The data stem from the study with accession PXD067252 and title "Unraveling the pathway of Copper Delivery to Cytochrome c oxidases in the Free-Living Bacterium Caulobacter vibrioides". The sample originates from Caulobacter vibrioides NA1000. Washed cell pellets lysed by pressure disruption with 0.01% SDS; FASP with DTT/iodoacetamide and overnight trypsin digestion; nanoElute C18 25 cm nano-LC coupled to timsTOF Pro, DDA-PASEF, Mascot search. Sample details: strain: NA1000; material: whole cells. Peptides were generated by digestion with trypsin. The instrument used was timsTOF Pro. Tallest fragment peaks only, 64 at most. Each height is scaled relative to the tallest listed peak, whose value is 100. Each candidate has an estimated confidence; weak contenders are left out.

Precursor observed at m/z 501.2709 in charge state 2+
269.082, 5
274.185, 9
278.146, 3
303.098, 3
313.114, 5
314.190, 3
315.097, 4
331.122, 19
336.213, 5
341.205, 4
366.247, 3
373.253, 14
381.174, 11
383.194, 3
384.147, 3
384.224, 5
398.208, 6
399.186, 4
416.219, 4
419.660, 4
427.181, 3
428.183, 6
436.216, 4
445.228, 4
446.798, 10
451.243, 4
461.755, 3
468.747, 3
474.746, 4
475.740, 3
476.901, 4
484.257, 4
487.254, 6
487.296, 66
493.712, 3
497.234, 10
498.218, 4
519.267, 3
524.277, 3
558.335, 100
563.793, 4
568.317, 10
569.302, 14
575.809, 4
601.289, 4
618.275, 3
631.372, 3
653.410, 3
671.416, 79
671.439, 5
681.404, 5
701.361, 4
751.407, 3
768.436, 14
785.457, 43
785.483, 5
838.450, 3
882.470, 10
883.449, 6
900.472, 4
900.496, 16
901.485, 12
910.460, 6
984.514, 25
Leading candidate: TN[+0.9840]NLANVVR
Reliability: 0.99
Theoretical neutral mass: 1000.5302 Da; Precursor mass error: -2.9 ppm; Matched intensity: 61%; Protein's organism: Caulobacter vibrioides; Neutral mass: 1000.527 Da; Residues the ladder does not order: V8-R9
Assignments: y5 (558.335), y6 (671.416), y4 (487.296), y7 (785.457), b3 (331.122), y8 (900.496), y7-NH3 (768.436), y3 (373.253), b5-H2O (497.234), y2 (274.185), y8-NH3 (883.449), b3-H2O (313.114), int. ANVV (384.224), y6^2 (336.213), b5-NH3 (498.218), b4-NH3 (427.181)